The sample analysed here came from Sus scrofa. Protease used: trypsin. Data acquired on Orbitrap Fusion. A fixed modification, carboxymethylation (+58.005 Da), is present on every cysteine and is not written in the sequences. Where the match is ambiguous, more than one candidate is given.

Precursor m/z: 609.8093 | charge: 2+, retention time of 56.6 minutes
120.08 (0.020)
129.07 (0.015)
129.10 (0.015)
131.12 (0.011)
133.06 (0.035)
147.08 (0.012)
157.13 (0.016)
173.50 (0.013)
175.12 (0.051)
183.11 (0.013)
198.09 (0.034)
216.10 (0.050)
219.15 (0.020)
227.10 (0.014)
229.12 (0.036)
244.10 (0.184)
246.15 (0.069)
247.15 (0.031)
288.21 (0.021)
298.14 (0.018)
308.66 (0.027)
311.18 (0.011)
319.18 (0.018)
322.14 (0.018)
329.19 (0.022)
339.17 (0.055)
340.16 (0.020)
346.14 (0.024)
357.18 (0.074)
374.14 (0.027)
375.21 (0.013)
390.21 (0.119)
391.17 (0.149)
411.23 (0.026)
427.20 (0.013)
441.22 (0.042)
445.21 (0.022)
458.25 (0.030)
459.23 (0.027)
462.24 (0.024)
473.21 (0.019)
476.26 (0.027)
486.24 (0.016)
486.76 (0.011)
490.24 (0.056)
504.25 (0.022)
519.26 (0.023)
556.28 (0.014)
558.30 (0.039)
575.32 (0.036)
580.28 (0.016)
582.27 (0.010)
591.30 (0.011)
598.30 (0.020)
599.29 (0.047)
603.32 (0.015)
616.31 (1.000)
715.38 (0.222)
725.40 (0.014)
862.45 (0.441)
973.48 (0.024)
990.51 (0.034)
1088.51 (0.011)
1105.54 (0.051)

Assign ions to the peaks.
y1 +R at 175.12; y3 +GS at 319.18; y4 +A at 390.21; y5 +E at 519.26; y6 +P at 616.31; y6²⁺ at 308.66; y7 +V at 715.38; y8 +F at 862.45; y9 +Q at 990.51; y10 +N[+0.9840] at 1105.54; b2 +LN[+0.9840] at 229.12; b3 +Q at 357.18; b4 +F at 504.25; b5 +V at 603.32; y6-H2O at 598.30; y6-NH3 at 599.29; y9-NH3 at 973.48; y9-H2O²⁺ at 486.76; y10-NH3 at 1088.51; b3-H2O at 339.17; b3-NH3 at 340.16; b4-H2O at 486.24; a3 at 329.19; a4 at 476.26; a5 at 575.32; int(AG) at 129.07; int(AGS-H2O) at 198.09; int(AGS) at 216.10; int(FV-CO) at 219.15; int(PE) at 227.10; int(N[+0.9840]Q) at 244.10; int(FV) at 247.15; int(PEA) at 298.14; int(QFV) at 375.21; int(N[+0.9840]QF) at 391.17; int(N[+0.9840]QFV) at 490.24; imm. F at 120.08

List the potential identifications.
- LN[+0.9840]QFVPEAGSR: 99%